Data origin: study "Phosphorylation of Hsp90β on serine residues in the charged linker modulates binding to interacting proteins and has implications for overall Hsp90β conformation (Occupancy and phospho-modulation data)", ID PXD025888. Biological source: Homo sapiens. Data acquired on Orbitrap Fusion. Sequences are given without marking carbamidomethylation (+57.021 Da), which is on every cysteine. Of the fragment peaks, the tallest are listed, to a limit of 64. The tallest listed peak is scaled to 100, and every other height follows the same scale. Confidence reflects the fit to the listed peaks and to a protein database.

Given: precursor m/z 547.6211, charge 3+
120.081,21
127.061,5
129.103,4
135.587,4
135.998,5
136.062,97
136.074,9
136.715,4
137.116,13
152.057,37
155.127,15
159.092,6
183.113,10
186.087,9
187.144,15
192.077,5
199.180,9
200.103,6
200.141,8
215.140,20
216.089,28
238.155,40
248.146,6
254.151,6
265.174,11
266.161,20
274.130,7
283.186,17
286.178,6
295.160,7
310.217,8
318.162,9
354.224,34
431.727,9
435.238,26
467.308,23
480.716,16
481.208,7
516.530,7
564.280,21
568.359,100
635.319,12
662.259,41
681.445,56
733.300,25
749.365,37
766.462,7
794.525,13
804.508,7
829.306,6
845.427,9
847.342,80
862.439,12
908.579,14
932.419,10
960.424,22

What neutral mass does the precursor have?
The expression (m/z − 1.00728) × 3 evaluates to 1639.841 Da.

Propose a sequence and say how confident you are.
R(+10.01)AS(+79.97)QEANLLTLAQK(+8.01)
Estimated confidence: 99%
Alternative assignments: none close

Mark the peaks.
| m/z | ion |
|---|---|
| 137.116 | y1-H2O |
| 155.127 | y1 |
| 186.087 | int AN |
| 187.144 | int LT-CO |
| 200.103 | int AQ |
| 215.140 | int LT |
| 238.155 | b2 |
| 265.174 | y2-H2O |
| 266.161 | y2-NH3 |
| 283.186 | y2 |
| 286.178 | int TLA |
| 318.162 | b6-H3PO4^2 |
| 354.224 | y3 |
| 431.727 | b8-H3PO4^2 |
| 435.238 | b4-H3PO4 |
| 467.308 | y4 |
| 480.716 | b8^2 |
| 564.280 | b5-H3PO4 |
| 568.359 | y5 |
| 635.319 | b6-H3PO4 |
| 662.259 | b5 |
| 681.445 | y6 |
| 733.300 | b6 |
| 749.365 | b7-H3PO4 |
| 794.525 | y7 |
| 847.342 | b7 |
| 862.439 | b8-H3PO4 |
| 908.579 | y8 |
| 932.419 | a8 |
| 960.424 | b8 |